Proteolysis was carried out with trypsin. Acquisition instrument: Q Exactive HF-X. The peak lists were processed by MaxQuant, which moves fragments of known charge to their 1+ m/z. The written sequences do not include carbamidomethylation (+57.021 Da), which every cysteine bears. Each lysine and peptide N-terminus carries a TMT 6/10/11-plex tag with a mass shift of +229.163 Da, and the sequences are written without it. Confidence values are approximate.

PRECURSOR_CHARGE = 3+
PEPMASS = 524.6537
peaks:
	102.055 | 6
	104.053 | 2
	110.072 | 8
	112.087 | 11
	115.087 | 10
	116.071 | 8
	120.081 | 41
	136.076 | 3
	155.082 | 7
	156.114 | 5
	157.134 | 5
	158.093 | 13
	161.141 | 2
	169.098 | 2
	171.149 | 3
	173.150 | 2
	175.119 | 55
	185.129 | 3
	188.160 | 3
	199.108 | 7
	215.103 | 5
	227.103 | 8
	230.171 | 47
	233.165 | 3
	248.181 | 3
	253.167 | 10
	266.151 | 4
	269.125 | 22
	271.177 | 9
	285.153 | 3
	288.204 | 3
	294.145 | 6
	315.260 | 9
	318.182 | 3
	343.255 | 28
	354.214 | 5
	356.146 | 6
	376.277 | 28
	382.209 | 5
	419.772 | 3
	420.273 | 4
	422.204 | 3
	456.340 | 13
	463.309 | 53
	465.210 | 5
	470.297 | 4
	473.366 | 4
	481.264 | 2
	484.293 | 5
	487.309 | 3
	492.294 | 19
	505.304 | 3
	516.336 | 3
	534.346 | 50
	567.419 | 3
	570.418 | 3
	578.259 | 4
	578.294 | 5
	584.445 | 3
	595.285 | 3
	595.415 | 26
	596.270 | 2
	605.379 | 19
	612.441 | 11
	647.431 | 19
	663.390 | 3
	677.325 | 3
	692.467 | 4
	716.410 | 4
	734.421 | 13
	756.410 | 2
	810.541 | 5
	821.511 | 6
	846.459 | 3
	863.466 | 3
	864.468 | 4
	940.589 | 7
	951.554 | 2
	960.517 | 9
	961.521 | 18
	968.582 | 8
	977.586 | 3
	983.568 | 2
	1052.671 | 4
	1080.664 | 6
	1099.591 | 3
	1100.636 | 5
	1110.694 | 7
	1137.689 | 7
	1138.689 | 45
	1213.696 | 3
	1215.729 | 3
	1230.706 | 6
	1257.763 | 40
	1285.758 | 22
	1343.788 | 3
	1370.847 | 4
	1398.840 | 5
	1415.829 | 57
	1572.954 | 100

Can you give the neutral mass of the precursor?
1570.939 Da, found by subtracting 1.00728 from the m/z and multiplying the difference by 3.

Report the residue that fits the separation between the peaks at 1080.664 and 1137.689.
The gap equals 57.025 and corresponds to glycine (G), which has a residue mass of 57.021.

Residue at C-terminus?
Arginine, symbol R.

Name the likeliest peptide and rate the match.
ILRPEELGFLR
Probability: 0.99

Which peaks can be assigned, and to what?
175.12 is y(1) | 230.17 is cleaved tag | 120.08 is immonium F | 343.26 is b(1) | 595.42 is b(3)-17 | 492.29 is y(4) | 605.38 is y(5) | 158.09 is y(1)-17 | 734.42 is y(6) | 456.34 is b(2) | 612.44 is b(3) | 112.09 is immonium R-17 | 271.18 is y(2)-17 | 315.26 is a(1) | 960.52 is y(8) | 1137.69 is b(8) | 356.15 is int PEE | 102.06 is immonium E | 1080.66 is b(7) | 821.51 is b(5)-17 | 484.29 is b(6)^2 | 692.47 is b(4)-17 | 1052.67 is a(7) | 716.41 is y(6)-18 | 318.18 is int LGF | 288.20 is y(2) | 584.45 is a(3) | 419.77 is b(5)^2 | 1099.59 is y(9)-17 | 863.47 is y(7)

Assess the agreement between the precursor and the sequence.
A theoretical m/z of 524.6539 puts the error at -0.3 ppm.

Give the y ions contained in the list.
y1, y2, y4, y5, y6, y7 and y8.

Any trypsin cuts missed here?
No, none.